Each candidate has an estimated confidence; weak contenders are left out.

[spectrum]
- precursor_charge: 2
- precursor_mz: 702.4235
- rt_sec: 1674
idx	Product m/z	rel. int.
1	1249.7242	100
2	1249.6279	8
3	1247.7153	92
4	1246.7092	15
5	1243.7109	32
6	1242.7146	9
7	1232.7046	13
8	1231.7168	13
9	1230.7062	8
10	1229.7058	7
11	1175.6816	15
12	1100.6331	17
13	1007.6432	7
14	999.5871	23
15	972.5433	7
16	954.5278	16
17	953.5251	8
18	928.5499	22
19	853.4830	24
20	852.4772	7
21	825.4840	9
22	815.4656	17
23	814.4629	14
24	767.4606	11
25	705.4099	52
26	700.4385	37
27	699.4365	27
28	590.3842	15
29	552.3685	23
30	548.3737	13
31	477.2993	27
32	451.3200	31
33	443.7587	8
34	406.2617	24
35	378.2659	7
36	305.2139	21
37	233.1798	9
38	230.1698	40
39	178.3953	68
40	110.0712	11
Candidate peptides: {"[+304.2071]-TALDFTK[+304.2071]": "confident"}
Molecular formula: C52[13C]14H108N10[15N]4O18; Calculated mass: 1402.8317 Da; Precursor error: +0.5 ppm; Intensity explained: 28%; Protein: Inosine-5'-monophosphate dehydrogenase 2 (IMD2, P38697); Position in protein: 9-15; Organism: Saccharomyces cerevisiae; Order not shown by the fragments: none
Annotation: cleaved tag at 305.2139; a(1) at 378.2659; b(1) at 406.2617; y(1) at 451.3200; b(2) at 477.2993; y(2) at 552.3685; b(3) at 590.3842; y(3) at 699.4365; b(4) at 705.4099; y(4) at 814.4629; b(5) at 852.4772; b(6) at 953.5251

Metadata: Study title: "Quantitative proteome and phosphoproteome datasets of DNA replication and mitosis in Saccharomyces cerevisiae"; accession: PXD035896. The sample derives from Saccharomyces cerevisiae. Experimental condition: strain: W303; material: cells; genotype: wild type; medium: YEPD (yeast extract, peptone, glucose); method: TMT isobaric labelling. Protein digestion was performed with trypsin. The fragments were produced by HCD.